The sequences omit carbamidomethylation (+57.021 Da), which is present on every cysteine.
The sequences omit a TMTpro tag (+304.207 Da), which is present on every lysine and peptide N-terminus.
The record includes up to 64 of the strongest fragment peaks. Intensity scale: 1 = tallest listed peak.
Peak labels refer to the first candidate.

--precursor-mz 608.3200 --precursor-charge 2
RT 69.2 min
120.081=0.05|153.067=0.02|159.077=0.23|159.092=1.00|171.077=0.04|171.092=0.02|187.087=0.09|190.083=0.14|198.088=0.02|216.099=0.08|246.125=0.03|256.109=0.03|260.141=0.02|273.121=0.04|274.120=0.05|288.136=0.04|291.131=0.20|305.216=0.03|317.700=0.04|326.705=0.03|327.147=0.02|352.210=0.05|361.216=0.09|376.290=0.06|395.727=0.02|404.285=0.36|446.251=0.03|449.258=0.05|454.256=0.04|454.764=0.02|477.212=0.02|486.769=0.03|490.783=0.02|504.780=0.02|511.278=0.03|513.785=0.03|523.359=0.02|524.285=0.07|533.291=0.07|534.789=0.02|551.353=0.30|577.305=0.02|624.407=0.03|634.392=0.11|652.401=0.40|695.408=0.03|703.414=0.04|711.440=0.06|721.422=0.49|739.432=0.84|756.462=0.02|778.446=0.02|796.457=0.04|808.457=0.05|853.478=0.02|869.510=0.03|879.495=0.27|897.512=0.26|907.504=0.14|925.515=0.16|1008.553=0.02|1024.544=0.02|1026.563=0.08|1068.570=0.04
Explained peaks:
190.083,y3 +GGG
291.131,y4 +T
477.212,y5 +W
404.285,b1 +V
551.353,b2 +F
652.401,b3 +T
739.432,b4 +S
925.515,b5 +W
1026.563,b6 +T
273.121,y4-H2O
634.392,b3-H2O
721.422,b4-H2O
907.504,b5-H2O
1008.553,b6-H2O
376.290,a1
523.359,a2
624.407,a3
711.440,a4
159.077,TG internal
198.088,TGG-H2O internal
216.099,TGG internal
246.125,SW-CO internal
256.109,SW-H2O internal
260.141,WT-CO internal
274.120,SW internal
288.136,WT internal
120.081,F immonium
159.092,W immonium
305.216,cleaved tag
Peptide: VFTSWTGGG (almost certain)
Mods: only the fixed ones; Chemical formula: C50[13C]7H83N11[15N]2O16; Calculated mass: 1214.6256 Da; Explained intensity: 75%; Bond coverage: 6 of 8; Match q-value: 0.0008; Measured neutral mass: 1214.625 Da

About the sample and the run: The sample comes from Mus musculus. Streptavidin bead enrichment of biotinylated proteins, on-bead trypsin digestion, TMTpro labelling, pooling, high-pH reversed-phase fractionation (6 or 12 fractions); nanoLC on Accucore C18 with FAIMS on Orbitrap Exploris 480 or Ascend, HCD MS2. Conditions of this sample: extract: streptavidin-enriched biotinylated proteins; fraction: fraction 10. Proteins were subjected to digestion with trypsin. Fragmentation technique: HCD.